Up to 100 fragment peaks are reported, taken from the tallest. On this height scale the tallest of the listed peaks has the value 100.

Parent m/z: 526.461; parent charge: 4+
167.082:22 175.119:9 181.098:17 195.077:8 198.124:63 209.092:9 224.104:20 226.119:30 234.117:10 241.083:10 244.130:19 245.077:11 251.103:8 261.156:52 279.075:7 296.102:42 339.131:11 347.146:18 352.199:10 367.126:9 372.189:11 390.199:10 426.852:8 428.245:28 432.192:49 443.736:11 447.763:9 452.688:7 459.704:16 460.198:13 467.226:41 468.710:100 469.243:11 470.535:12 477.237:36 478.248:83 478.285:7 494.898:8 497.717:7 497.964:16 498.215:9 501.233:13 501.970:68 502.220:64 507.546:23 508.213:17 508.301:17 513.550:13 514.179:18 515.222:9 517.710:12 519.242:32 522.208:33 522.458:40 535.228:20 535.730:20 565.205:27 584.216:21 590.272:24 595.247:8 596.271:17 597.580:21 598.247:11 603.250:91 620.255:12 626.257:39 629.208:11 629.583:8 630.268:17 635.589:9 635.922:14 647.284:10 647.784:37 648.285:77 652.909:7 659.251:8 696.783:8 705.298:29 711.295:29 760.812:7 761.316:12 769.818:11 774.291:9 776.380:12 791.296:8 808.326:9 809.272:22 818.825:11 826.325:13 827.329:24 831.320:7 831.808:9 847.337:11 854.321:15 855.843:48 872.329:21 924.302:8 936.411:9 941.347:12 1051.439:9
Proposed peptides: {"KS(ph)PGDEDDKDC(cam)KEEENK": "near certain"}
Modifications: phosphorylation on S2 and carbamidomethylation on C11
Theoretical neutral mass: 2101.8147 Da
Intensity explained: 67%
Residues whose order the peaks leave open: K1-S2
Peak identities:
198.124  b2-H3PO4
234.117  b5-H3PO4++
244.130  y2-NH3
245.077  int. DE
261.156  y2
279.075  b2-NH3
296.102  b2
352.199  b4-H3PO4
372.189  y3-H2O
390.199  y3
432.192  y10+++
452.688  y15++++
459.704  y7-H2O++
460.198  y7-NH3++
467.226  b5-H3PO4
468.710  y7++
470.535  y11+++
501.233  y4-H2O
501.970  precursor-H3PO4++++
502.220  y4-NH3
513.550  y12+++
514.179  int. PGDED
519.242  y4
522.208  precursor-NH3++++
522.458  precursor-NH3++++ isotope
535.228  b10-H3PO4++
535.730  b10-H3PO4++ isotope
565.205  b5
584.216  b10++
590.272  y9++
596.271  b6-H3PO4
603.250  y15+++
629.208  int. PGDEDD
630.268  y5-H2O
647.784  y10++
648.285  y5
652.909  b16+++
696.783  y11-NH3++
705.298  y11++
711.295  b7-H3PO4
760.812  y12-H2O++
761.316  y12-H2O++ isotope
769.818  y12++
776.380  y6
808.326  b14-H3PO4++
809.272  b7
818.825  y13-NH3++
826.325  b8-H3PO4
827.329  y13++
847.337  y14-NH3++
855.843  y14++
924.302  b8
936.411  y7
1051.439  y8

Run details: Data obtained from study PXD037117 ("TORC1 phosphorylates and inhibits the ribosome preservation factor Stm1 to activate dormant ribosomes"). Organisms in this study: Saccharomyces cerevisiae and Homo sapiens. Sample details: extract: phosphopeptides (Fe(III)-IMAC enrichment). Instrument used: Orbitrap Fusion Lumos.